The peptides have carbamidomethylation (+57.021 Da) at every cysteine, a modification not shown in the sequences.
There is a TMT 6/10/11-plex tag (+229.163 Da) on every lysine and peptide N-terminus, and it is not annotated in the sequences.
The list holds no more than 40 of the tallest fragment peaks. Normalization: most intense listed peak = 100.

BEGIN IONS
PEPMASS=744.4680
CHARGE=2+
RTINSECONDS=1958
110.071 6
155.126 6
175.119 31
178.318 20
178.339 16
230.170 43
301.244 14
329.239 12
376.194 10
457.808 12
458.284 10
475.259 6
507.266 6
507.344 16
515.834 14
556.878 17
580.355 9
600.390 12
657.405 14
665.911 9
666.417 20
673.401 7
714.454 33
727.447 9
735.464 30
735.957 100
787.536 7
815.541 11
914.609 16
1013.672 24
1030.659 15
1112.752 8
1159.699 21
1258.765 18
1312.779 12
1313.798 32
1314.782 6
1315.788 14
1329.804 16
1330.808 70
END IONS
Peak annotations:
y(1) +R: 175.119
y(3) +SN: 376.194
y(4) +V: 475.259
y(6) +VV: 673.401
y(7) +K: 1030.659
y(7)²⁺: 515.834
y(8) +E: 1159.699
y(8)²⁺: 580.355
b(1) +V: 329.239
b(2) +E: 458.284
b(3) +K: 815.541
b(4) +V: 914.609
b(4)²⁺: 457.808
b(5) +V: 1013.672
b(5)²⁺: 507.344
b(6) +V: 1112.752
b(6)²⁺: 556.878
b(7)²⁺ +S: 600.390
b(8)²⁺ +N: 657.405
a(1): 301.244
a(3): 787.536
prec-H2O²⁺: 735.464
prec-NH3²⁺: 735.957
whole tag: 230.170
Peptide call: VEKVVVSNR, probability 0.99
Molecular formula: C60[13C]8H120N16[15N]2O18; Monoisotopic mass: 1486.9237 Da; Precursor mass error: -1.5 ppm; Explained intensity: 61%; Bond coverage: 8 of 8; From protein: Heat shock protein HSP 90-alpha (HSP90AA1, P07900); Observed mass: 1486.921 Da; Residues the ladder does not order: none

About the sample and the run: Material from Homo sapiens was analysed. Sample conditions: material: cultured cells. The sample was digested using trypsin. MS2 spectra: HCD, acquired on Orbitrap Fusion Lumos.